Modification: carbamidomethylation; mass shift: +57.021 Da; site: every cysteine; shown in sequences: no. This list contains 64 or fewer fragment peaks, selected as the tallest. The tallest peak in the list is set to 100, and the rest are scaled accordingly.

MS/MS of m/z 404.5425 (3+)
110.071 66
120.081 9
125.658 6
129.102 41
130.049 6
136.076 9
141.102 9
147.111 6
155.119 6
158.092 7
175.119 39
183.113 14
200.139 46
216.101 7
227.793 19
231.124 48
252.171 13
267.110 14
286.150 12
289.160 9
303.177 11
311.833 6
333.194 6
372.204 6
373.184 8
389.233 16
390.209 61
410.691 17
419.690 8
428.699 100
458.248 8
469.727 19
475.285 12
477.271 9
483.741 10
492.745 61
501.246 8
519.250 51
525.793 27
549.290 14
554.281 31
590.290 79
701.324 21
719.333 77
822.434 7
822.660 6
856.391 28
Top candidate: NLKHEAESQR [99%]
PTMs: none; Monoisotopic mass: 1210.6054 Da; Bonds covered: 9 of 9; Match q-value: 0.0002; Protein: USP6 N-terminal-like protein (Usp6nl, Q80XC3); Position in protein: 440-449; Protein's organism: Mus musculus; Neutral mass: 1210.606 Da
Peak labels: immonium H = 110.07 | y1-NH3 = 158.09 | y1 = 175.12 | a2 = 200.14 | internal-HE = 267.11 | y2-NH3 = 286.15 | y2 = 303.18 | y3-H2O = 372.20 | y3-NH3 = 373.18 | y3 = 390.21 | y7-H2O 2+ = 419.69 | y7 2+ = 428.70 | y8-H2O 2+ = 483.74 | y8 2+ = 492.75 | y4-H2O = 501.25 | y4 = 519.25 | y9 2+ = 549.29 | y5 = 590.29 | y6-H2O = 701.32 | y6 = 719.33 | y7 = 856.39

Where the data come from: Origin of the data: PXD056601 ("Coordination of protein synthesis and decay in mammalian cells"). Origin (species): Mus musculus. The digesting enzyme was trypsin. Data were collected with HCD fragmentation on Orbitrap Exploris 480.